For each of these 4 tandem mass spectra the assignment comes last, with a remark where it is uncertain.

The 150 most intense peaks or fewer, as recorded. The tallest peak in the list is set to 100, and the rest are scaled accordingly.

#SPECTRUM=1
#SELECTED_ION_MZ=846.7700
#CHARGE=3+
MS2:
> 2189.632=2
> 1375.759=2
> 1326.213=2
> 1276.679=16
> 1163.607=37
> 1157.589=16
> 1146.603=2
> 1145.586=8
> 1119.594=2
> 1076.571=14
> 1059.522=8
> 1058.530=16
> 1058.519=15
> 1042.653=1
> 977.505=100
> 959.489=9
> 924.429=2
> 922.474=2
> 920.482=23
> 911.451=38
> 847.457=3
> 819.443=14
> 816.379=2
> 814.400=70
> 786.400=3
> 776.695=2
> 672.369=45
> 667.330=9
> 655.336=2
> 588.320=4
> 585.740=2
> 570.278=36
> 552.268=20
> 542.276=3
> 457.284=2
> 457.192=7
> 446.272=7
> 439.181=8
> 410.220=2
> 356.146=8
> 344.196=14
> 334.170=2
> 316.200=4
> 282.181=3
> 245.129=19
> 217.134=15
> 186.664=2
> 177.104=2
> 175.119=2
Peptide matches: no peptide assigned

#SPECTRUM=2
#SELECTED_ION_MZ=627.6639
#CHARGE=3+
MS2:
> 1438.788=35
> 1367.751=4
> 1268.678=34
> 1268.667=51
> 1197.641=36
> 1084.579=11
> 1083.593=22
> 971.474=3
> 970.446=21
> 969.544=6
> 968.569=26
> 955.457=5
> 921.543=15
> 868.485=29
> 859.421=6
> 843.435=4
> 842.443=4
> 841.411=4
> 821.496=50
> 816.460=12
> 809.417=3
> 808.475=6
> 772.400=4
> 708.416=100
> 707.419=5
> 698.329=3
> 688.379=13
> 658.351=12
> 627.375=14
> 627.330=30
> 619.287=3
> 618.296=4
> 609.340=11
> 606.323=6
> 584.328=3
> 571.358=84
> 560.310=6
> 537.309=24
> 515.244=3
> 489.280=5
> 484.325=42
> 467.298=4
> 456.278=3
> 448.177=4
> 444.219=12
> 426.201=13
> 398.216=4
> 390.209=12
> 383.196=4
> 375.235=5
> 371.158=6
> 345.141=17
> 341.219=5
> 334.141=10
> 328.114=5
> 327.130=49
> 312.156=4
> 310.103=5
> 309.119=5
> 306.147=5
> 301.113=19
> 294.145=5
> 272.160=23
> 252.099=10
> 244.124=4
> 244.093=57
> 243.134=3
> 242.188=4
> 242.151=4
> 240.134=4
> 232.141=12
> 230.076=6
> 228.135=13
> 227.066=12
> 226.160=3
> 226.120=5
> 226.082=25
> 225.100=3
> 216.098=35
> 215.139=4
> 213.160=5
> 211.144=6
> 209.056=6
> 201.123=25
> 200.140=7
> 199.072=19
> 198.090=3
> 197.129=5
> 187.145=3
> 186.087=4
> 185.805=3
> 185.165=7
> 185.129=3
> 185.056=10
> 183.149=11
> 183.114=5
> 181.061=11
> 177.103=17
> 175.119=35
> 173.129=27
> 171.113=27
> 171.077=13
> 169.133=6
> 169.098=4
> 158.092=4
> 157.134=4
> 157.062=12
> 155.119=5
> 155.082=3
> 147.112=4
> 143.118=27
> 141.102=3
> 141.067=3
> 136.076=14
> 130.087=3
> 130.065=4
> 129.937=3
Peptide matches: unknown

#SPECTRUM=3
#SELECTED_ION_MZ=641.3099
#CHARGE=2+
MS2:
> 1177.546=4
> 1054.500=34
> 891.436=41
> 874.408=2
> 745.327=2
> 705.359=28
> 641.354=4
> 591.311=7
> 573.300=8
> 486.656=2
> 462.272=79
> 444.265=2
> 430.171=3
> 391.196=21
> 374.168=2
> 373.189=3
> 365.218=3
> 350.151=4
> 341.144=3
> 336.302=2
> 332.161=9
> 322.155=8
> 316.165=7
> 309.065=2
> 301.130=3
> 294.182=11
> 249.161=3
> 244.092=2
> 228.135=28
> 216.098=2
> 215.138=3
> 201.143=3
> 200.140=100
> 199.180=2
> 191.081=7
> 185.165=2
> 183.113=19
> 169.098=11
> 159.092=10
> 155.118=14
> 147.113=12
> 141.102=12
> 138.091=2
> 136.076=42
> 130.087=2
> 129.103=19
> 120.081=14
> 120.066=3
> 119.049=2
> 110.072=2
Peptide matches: no confident match

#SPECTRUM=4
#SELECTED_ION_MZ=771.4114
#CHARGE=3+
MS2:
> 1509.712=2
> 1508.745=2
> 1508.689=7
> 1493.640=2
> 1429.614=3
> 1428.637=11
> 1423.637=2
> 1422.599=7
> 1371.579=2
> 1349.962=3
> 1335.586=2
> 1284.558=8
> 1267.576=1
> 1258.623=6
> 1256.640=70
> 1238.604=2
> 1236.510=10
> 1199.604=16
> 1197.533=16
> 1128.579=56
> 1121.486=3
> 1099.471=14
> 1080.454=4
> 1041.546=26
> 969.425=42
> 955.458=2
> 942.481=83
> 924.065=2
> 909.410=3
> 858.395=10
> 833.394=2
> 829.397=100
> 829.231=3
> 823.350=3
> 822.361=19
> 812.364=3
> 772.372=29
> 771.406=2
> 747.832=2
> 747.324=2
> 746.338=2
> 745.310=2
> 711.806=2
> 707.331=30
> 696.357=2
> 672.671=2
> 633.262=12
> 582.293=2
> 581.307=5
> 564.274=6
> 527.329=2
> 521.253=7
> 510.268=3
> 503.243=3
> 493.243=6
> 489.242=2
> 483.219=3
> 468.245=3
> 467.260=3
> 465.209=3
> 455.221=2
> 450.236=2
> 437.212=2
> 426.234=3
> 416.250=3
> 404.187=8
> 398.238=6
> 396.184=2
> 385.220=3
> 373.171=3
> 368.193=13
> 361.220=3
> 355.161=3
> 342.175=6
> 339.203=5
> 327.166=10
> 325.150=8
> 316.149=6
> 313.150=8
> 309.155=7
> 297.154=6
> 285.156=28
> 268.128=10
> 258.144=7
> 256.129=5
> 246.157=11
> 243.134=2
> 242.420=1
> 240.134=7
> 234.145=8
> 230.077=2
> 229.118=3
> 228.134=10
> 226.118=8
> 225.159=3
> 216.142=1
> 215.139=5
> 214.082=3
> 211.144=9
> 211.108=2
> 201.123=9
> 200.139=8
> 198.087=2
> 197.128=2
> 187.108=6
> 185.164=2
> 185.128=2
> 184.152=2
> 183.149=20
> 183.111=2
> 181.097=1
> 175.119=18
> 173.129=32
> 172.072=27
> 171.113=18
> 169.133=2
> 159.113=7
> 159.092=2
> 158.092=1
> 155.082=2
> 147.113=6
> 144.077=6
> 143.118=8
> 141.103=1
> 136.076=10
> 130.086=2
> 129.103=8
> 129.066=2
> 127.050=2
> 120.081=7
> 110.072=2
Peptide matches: not identified

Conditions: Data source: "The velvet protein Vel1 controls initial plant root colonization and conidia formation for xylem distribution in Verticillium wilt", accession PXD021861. The sample originates from Verticillium dahliae JR2. The study characterises the four velvet proteins of the plant-pathogenic fungus Verticillium dahliae (Vel1, Vel2, Vel3, Vos1) in development, secondary metabolism and tomato infection. For the proteomics part, GFP-tagged velvet proteins were affinity-purified from vegetative mycelium with GFP-Trap beads and compared with free GFP and wild-type controls to find interaction partners. The digesting enzyme was trypsin. Analysis was carried out on Q Exactive HF. Processing: isotope clusters collapsed and converted to charge 1; other peaks left as measured.